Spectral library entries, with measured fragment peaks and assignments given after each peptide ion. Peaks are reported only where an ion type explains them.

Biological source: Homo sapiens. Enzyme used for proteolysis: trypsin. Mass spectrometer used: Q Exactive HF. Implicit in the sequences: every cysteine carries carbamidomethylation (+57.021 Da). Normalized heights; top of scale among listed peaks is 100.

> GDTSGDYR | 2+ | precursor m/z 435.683
112.087 2 Imm-R-NH3
136.076 11 Imm-Y
145.061 11 a2
158.092 4 y1-NH3
161.092 5 TS-CO internal
171.076 8 TS-H2O internal
173.056 12 b2
175.119 19 y1
189.087 5 TS internal
199.071 2 DT-H2O internal
217.082 2 DT internal
256.092 4 b3-H2O
274.103 2 b3
299.134 1 y5²⁺
321.155 4 y2-NH3
338.182 100 y2
340.653 4 y6-H2O²⁺
343.127 3 b4-H2O
398.167 5 y7-H2O²⁺
453.207 5 y3
510.231 25 y4
579.251 2 y5-H2O
597.263 35 y5
680.296 2 y6-H2O
How sure: very strong, 99%

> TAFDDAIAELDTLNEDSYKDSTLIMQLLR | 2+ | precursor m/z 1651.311
120.081 30 Imm-F
173.092 9 b2
175.119 48 y1
288.202 22 y2
300.155 10 DAI internal
302.097 19 DDA internal
378.128 29 FDD internal
401.286 31 y3
435.185 8 b4
449.165 18 AFDD internal
529.346 33 y4
532.202 45 b5-H2O
550.210 21 b5
603.241 75 b6-H2O
621.252 75 b6
660.385 90 y5
706.336 23 a7
716.323 39 b7-H2O
734.331 45 b7
773.470 47 y6
787.360 21 b8-H2O
805.368 11 b8
886.551 24 y7
916.397 18 b9-H2O
934.411 30 b9
987.598 11 y8
1029.486 8 b10-H2O
1047.509 8 b10
1070.543 20 y18²⁺
1074.633 100 y9
1184.587 17 y20²⁺
1189.663 55 y10
1249.123 11 y21²⁺
1284.659 37 y22²⁺
1317.767 44 y11
1341.203 8 y23²⁺
1376.686 25 y24²⁺
1434.221 17 y25²⁺
1567.847 75 y13
1642.274 19 precursor-H2O²⁺
1682.852 25 y14
1811.901 27 y15
1925.961 42 y16
2039.040 17 y17
2140.090 34 y18
2368.187 8 y20
How sure: very strong, 99%